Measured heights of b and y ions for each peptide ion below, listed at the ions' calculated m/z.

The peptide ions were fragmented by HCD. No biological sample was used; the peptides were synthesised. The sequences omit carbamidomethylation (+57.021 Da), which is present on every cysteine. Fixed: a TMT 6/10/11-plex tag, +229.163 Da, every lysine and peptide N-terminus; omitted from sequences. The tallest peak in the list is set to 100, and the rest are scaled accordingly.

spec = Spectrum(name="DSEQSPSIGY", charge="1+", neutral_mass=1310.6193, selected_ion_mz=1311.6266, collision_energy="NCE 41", mz_values=np.array([561.272, 345.197, 689.330, 432.229, 776.362, 239.103, 873.415, 960.447, 182.081]), intensity_values=np.array([100, 72, 63, 46, 24, 8, 6, 6, 4]), annotation=["b3", "b1", "b4", "b2", "b5", "y2", "b6", "b7", "y1"])

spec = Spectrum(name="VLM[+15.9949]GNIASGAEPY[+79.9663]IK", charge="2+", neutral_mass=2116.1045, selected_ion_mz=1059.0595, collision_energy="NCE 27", mz_values=np.array([829.442, 1288.677, 376.276, 1244.613, 944.544, 1086.543, 329.239, 442.323, 873.507, 1173.575, 589.358, 1031.576, 1159.634, 489.360, 760.422, 1029.522, 1528.761, 1741.843, 958.485, 1088.597, 894.944, 1357.697, 1628.759]), intensity_values=np.array([100, 52, 46, 20, 19, 18, 17, 17, 17, 16, 12, 12, 11, 8, 8, 8, 7, 6, 5, 5, 4, 4, 3]), annotation=["y4", "b11", "y1", "y9", "b7", "y7", "b1", "b2", "b6", "y8", "b3", "b8", "b10", "y2", "b5", "y6", "y12", "b14", "y5", "b9", "y14²⁺", "y10", "b13"])

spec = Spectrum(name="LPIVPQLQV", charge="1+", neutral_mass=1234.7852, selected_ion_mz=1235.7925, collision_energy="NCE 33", mz_values=np.array([652.460, 343.254, 553.391, 584.340, 440.307, 877.571, 359.229, 683.409, 893.545, 990.655, 1118.714, 246.145]), intensity_values=np.array([100, 70, 62, 38, 9, 7, 5, 5, 5, 5, 3, 1]), annotation=["b4", "b1", "b3", "y5", "b2", "b6", "y3", "y6", "y8", "b7", "b8", "y2"])

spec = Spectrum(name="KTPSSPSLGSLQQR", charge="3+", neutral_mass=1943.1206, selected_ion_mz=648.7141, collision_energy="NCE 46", mz_values=np.array([175.119, 572.342, 480.300, 344.742, 436.784, 294.218, 587.428, 688.374, 985.543, 888.490, 657.395, 303.178, 801.458, 1256.659, 431.236, 544.320, 628.884, 631.352, 688.476, 959.593, 1072.575, 872.561, 1159.607, 700.911, 528.826, 393.268, 757.453, 1143.677, 1357.707]), intensity_values=np.array([100, 60, 52, 47, 44, 38, 37, 36, 27, 22, 21, 20, 18, 16, 15, 11, 11, 10, 10, 7, 7, 6, 6, 5, 4, 3, 3, 3, 3]), annotation=["y1", "b7²⁺", "b5²⁺", "b2²⁺", "b4²⁺", "b1²⁺", "b1", "y6", "y9", "y8", "b9²⁺", "y2", "y7", "y12", "y3", "y4", "b8²⁺", "y5", "b2", "b5", "y10", "b4", "y11", "b10²⁺", "b6²⁺", "b3²⁺", "b11²⁺", "b7", "y13"])

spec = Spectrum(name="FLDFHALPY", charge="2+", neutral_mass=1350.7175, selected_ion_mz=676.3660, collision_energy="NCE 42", mz_values=np.array([605.350, 752.418, 279.134, 445.242, 889.477, 377.239, 490.323, 960.514, 480.761, 182.081]), intensity_values=np.array([100, 80, 32, 13, 9, 8, 6, 3, 2, 1]), annotation=["b3", "b4", "y2", "b5²⁺", "b5", "b1", "b2", "b6", "b6²⁺", "y1"])

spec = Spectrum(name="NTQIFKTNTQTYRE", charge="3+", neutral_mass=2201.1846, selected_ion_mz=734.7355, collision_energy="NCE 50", mz_values=np.array([573.319, 344.213, 445.261, 686.403, 833.472, 467.225, 304.162, 595.869, 568.273, 1012.469, 797.379, 696.331, 703.414, 911.422, 148.060, 646.392, 815.444, 1369.727]), intensity_values=np.array([100, 86, 53, 31, 15, 14, 11, 11, 8, 8, 6, 5, 5, 5, 4, 3, 2, 2]), annotation=["b3", "b1", "b2", "b4", "b5", "y3", "y2", "b6²⁺", "y4", "y8", "y6", "y5", "b8²⁺", "y7", "y1", "b7²⁺", "y11²⁺", "y9"])

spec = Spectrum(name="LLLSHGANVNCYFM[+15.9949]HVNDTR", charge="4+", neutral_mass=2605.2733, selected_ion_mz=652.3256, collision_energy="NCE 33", mz_values=np.array([276.167, 656.454, 425.771, 518.311, 624.867, 567.845, 704.882, 741.364, 505.237, 604.305, 461.290, 777.712, 397.260, 569.422, 786.414, 907.391, 371.186, 456.338, 736.806, 175.119, 859.948, 888.399, 343.254, 650.949, 668.332, 793.513, 933.466, 444.703, 843.362, 1035.468, 391.194, 599.769, 679.784, 701.355, 739.370, 878.880, 1019.436]), intensity_values=np.array([100, 38, 32, 30, 22, 21, 21, 21, 18, 17, 16, 16, 15, 11, 10, 9, 8, 7, 7, 6, 6, 6, 5, 4, 4, 4, 4, 3, 3, 3, 2, 2, 2, 2, 2, 2, 1]), annotation=["y2", "b4", "b6²⁺", "b8²⁺", "b10²⁺", "b9²⁺", "b11²⁺", "y6", "y4", "y5", "b7²⁺", "b18³⁺", "b5²⁺", "b3", "b12²⁺", "y15²⁺", "y6²⁺", "b2", "y11²⁺", "y1", "b13²⁺", "y7", "b1", "y16³⁺", "b15³⁺", "b5", "b14²⁺", "y7²⁺", "y13²⁺", "y8", "y3", "y9²⁺", "y10²⁺", "b16³⁺", "b17³⁺", "y14²⁺", "y17²⁺"])

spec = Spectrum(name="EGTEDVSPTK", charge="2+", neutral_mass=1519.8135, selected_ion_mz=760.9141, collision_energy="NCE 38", mz_values=np.array([574.376, 661.408, 760.477, 376.276, 359.213, 947.452, 860.420, 646.325, 416.234, 517.282, 875.504, 1162.615, 477.323, 1004.546, 1145.552, 1105.594, 1044.505]), intensity_values=np.array([100, 68, 53, 51, 44, 40, 34, 23, 16, 16, 15, 13, 8, 7, 5, 3, 2]), annotation=["y3", "y4", "y5", "y1", "b1", "b7", "b6", "b4", "b2", "b3", "y6", "y9", "y2", "y7", "b9", "y8", "b8"])

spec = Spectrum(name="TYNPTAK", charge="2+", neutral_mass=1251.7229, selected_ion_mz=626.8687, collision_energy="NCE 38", mz_values=np.array([645.413, 608.324, 331.218, 376.276, 494.281, 922.520, 759.456, 447.313, 877.462, 806.425, 548.361]), intensity_values=np.array([100, 69, 54, 51, 42, 33, 28, 24, 16, 11, 10]), annotation=["y4", "b3", "b1", "y1", "b2", "y6", "y5", "y2", "b6", "b5", "y3"])